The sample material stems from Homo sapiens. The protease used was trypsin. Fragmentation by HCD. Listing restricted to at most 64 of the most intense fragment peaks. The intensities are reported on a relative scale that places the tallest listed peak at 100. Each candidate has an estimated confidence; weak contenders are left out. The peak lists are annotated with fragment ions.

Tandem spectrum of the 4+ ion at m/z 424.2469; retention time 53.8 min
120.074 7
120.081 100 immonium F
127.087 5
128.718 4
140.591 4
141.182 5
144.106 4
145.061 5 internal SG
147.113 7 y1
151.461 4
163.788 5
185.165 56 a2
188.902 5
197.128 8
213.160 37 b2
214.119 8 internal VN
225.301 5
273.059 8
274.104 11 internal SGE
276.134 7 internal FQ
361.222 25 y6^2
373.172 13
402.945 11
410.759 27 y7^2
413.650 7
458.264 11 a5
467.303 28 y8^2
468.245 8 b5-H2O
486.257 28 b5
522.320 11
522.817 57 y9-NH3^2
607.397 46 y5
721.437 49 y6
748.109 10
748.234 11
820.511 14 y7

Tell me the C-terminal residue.
K (lysine).

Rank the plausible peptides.
1. VLSGEFQIVNPHLLK 0.99